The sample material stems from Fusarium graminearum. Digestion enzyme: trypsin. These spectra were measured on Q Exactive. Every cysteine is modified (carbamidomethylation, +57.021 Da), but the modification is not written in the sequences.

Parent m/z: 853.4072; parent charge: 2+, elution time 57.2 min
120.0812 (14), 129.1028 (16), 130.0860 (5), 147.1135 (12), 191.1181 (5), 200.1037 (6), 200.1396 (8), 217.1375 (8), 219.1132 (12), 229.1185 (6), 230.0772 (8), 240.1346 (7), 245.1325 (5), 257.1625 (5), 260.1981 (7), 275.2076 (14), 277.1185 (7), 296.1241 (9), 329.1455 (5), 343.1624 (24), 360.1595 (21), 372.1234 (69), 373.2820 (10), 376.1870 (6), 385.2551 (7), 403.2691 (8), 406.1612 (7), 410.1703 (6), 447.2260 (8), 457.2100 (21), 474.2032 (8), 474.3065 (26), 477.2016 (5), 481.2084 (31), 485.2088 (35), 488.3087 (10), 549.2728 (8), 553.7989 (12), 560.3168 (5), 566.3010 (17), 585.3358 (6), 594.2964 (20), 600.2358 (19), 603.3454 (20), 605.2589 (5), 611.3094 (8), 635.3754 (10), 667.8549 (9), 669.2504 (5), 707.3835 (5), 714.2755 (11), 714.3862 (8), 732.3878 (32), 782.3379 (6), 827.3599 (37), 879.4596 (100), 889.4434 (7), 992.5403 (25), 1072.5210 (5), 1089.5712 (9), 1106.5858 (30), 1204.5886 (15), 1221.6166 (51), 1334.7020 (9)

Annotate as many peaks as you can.
120.0812 imm F
129.1028 y1-H2O
130.0860 y1-NH3
147.1135 y1
200.1037 internal AQ
217.1375 internal ML-CO
229.1185 internal LD
230.0772 internal DN
245.1325 internal ML
257.1625 internal QK
275.2076 y2
277.1185 internal FE
329.1455 internal EAQ
343.1624 internal LDN
360.1595 internal MLD
372.1234 b3
385.2551 y3-H2O
403.2691 y3
406.1612 internal FEE
457.2100 a4
474.2032 internal MLDN
474.3065 y4
477.2016 internal FEEA
485.2088 b4
553.7989 y9 2+
585.3358 y5-H2O
600.2358 b5
603.3454 y5
611.3094 y10 2+
667.8549 y11 2+
714.2755 b6
714.3862 y6-H2O
732.3878 y6
827.3599 b7
879.4596 y7
992.5403 y8
1089.5712 y9-NH3
1106.5858 y9
1204.5886 y10-NH3
1221.6166 y10
1334.7020 y11

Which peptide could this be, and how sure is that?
{"[Gln->pyro-Glu]-QEMLDNIFEEAQKK": "99%"}

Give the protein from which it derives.
Uncharacterized protein (FUG_LOCUS531, A0A2H3FL54, Gibberella zeae), residues 102 to 115.

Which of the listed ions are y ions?
y1, y2, y3, y4, y5, y6, y7, y8, y9, y10 and y11.

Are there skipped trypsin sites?
The missed-cleavage count is 1, with no cut after K13.

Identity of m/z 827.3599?
The ion b7 accounts for m/z 827.3599: the first 7 residues (QEMLDNI), charge 1+.